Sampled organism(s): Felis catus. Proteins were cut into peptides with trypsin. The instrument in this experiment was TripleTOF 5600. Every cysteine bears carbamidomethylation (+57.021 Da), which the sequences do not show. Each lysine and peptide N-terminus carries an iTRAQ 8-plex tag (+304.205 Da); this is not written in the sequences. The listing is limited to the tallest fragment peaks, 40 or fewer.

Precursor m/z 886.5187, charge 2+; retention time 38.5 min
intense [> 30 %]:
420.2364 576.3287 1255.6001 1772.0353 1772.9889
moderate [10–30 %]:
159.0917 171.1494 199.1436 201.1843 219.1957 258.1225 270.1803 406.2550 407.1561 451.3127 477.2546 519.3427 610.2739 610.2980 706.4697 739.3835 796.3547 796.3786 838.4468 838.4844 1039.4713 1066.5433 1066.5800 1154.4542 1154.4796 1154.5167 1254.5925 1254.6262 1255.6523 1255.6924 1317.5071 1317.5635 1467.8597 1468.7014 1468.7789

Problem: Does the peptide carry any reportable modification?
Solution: None.

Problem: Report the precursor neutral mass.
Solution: 1771.023 Da, the result of (m/z minus 1.00728) times 2.

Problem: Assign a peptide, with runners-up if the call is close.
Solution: DGVYVLDLAAK (prob. 99%)

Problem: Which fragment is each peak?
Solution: y1 451.3127 | y4 706.4697 | b1 420.2364 | b2 477.2546 | b3 576.3287 | b4 739.3835 | b5 838.4468 | b7 1066.5800

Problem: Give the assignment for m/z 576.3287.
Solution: Peak m/z 576.3287 -> b3: the first 3 residues (DGV), charge 1+.

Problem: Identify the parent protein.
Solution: ATP-citrate synthase (ACLY, A0ABI8A244), residues 224 to 234.

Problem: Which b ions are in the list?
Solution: b1, b2, b3, b4, b5 and b7.

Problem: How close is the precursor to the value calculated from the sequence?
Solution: By calculation the m/z is 886.5243, which means an error of -6.4 ppm.